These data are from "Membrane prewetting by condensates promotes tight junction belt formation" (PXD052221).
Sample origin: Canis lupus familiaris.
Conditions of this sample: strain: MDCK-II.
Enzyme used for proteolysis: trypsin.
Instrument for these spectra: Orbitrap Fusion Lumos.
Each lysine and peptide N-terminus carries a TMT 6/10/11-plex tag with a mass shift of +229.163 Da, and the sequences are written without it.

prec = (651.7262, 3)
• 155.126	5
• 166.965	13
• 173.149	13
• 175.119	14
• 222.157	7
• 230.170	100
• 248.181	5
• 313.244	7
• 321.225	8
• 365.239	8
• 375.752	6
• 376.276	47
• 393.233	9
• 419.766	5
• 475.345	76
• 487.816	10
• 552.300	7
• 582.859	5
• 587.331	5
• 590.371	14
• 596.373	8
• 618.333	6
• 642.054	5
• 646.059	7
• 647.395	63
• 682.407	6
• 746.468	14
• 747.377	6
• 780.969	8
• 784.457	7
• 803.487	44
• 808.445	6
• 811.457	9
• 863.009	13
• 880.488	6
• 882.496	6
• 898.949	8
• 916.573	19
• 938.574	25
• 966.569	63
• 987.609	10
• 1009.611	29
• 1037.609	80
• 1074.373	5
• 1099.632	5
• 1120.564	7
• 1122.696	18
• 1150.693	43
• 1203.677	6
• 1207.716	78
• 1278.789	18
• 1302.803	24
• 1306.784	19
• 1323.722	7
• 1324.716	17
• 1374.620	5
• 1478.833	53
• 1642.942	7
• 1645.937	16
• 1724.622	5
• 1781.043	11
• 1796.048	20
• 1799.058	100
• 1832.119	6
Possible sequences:
#1 YKSEALGVGDVK	almost certain, 99%
PTMs: only the fixed ones
Molecular formula: C80[13C]12H152N17[15N]3O25
Intensity explained: 68%
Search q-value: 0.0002
Protein's organism: Canis lupus
Observed mass: 1952.157 Da
Matched peaks: intact tag (230.17), a1+ (365.24), b2++ (375.75), y1+ (376.28), b1+ (393.23), y2+ (475.35), y3+ (590.37), prec-NH3+++ (646.06), y4+ (647.40), b9++ (682.41), y5+ (746.47), y11++ (780.97), y6+ (803.49), y7+ (916.57), a4+ (938.57), b4+ (966.57), y8+ (987.61), a5+ (1009.61), b5+ (1037.61), y9-NH3+ (1099.63), a6+ (1122.70), b6+ (1150.69), y10+ (1203.68), b7+ (1207.72), a8+ (1278.79), b8+ (1306.78), b10+ (1478.83)